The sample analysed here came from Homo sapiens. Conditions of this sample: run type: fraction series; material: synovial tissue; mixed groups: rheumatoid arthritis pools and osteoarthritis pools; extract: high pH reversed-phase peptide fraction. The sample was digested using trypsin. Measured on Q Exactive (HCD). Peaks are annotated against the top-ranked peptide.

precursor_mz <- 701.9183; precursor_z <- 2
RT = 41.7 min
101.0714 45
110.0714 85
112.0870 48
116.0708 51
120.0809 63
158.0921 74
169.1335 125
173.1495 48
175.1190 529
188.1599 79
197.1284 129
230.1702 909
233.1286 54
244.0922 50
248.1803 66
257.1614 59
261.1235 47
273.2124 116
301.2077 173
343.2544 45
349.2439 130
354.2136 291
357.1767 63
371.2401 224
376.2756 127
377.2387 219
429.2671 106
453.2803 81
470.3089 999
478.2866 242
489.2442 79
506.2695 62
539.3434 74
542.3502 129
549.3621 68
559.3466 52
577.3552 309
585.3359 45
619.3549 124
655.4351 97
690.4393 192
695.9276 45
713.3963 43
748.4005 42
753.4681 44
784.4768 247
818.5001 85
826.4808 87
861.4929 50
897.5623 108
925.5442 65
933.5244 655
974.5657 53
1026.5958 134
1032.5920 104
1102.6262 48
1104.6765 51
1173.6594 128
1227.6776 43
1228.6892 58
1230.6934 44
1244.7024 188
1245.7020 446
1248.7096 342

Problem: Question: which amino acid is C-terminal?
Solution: R (arginine).

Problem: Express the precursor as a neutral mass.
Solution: A neutral mass of 1401.822 Da follows from (m/z − 1.00728) × 2.

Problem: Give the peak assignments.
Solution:
101.0714: imm. Q
112.0870: imm. R-NH3
158.0921: y1-NH3
175.1190: y1
230.1702: whole tag
273.2124: a1
301.2077: b1
429.2671: b2
489.2442: y4-NH3
506.2695: y4
542.3502: b3
619.3549: y5
655.4351: b4
748.4005: y6
784.4768: b5
897.5623: b6
974.5657: y8
1102.6262: y9

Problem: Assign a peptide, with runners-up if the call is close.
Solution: {"[TMT6plex]-AQLLELPYAR": 0.99}

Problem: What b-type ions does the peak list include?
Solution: b1, b2, b3, b4, b5 and b6.

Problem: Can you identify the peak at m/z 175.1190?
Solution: m/z 175.1190 is due to y1, that is, the last residue (R), charge 1+.

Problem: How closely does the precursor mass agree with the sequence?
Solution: Theoretical m/z = 701.9164, thus error = +2.7 ppm.